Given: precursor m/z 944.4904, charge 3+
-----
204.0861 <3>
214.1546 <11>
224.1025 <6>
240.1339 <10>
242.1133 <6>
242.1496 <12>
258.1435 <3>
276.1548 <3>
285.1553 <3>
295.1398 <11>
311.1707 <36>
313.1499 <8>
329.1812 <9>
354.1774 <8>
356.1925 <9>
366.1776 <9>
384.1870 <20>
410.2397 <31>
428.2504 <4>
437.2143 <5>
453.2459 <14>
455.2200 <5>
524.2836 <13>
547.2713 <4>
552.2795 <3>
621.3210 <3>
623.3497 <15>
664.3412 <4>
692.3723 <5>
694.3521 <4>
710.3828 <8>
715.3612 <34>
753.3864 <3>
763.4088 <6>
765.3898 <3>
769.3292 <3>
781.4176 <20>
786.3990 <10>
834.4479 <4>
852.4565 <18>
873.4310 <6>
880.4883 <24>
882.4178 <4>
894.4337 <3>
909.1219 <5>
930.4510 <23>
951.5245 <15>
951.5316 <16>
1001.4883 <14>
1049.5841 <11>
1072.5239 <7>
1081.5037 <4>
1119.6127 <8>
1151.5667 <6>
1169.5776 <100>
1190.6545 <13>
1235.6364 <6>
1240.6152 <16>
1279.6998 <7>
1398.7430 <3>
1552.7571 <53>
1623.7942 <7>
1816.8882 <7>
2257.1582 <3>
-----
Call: [+57.0215]-LASVPAGGAVAVSAAPGSAAPAAGSAPAAAEEK
Conf.: 0.70
Next best: none
Measured neutral mass: 2830.449 Da
Fragment annotation: 1169.5776 y13, 1552.7571 y18, 311.1707 b3-H2O, 715.3612 y7, 410.2397 b4-H2O, 880.4883 b10, 930.4510 y10, 781.4176 b9, 384.1870 int. PGSAA, 1240.6152 y14, 951.5245 b11, 1001.4883 y11, 453.2459 int. PAGGAV, 1190.6545 b14-H2O, 242.1496 b2, 214.1546 a2, 240.1339 int. AAP, 786.3990 y8, 329.1812 b3, 313.1499 int. APGS, 1119.6127 b13-H2O, 710.3828 b8, 354.1774 int. PAGGA, 1072.5239 y12, 1279.6998 b15, 1623.7942 y19, 242.1133 int. PGS, 763.4088 b9-H2O, 1151.5667 y13-H2O, 224.1025 int. PGS-H2O, 873.4310 y9, 437.2143 y9++, 692.3723 b8-H2O, 428.2504 b4, 547.2713 y5, 285.1553 int. GGAV, 258.1435 y2-H2O, 276.1548 y2

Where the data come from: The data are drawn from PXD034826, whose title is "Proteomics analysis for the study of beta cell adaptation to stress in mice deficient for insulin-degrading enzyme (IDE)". This sample is of Mus musculus origin. The enzyme used for digestion was trypsin. Instrument of acquisition: timsTOF. The software merged each recognised isotope cluster into one peak at charge 1.